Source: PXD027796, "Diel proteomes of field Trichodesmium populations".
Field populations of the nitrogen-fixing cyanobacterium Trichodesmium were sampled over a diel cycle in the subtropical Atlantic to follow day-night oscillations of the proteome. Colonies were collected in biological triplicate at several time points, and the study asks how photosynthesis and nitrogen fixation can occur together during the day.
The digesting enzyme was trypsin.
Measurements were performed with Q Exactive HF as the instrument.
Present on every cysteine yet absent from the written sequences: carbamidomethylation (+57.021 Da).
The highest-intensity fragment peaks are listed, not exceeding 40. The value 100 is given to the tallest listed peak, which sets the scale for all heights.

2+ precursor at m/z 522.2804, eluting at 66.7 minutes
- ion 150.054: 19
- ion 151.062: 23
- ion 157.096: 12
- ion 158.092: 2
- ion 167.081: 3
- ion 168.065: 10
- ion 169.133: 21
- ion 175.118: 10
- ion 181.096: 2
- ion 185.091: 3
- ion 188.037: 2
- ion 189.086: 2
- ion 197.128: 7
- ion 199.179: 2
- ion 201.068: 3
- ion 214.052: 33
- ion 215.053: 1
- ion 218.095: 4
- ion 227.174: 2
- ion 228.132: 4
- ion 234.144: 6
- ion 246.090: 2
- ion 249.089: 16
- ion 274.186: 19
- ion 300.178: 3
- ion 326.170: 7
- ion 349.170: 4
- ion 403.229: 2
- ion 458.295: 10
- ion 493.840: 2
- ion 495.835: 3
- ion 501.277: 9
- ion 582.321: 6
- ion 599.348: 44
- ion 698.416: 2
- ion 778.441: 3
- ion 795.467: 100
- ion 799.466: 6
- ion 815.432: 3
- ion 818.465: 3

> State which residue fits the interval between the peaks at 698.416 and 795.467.
Between the peaks lies a gap of 97.051, matching proline (P), for which the residue mass is 97.053.

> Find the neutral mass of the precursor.
1042.546 Da = 2 × (m/z − 1.00728).

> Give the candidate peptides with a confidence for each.
TM(+15.99)PVPVEVR - very strong, 99%

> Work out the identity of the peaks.
175.118  y1
274.186  y2
403.229  y3
599.348  y5
300.178  y5²⁺
698.416  y6
795.467  y7
249.089  b2
158.092  y1-NH3
582.321  y5-NH3
778.441  y7-NH3
185.091  b2-CH4SO
169.133  internal-PV-CO
197.128  internal-PV
326.170  internal-PVE

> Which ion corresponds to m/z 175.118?
You are looking at y1 at m/z 175.118, which corresponds to the last residue (R), charge 1+.

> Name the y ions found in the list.
y1, y2, y3, y5, y6 and y7.

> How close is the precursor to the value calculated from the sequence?
We calculate m/z 522.2813, so the error is -1.8 ppm.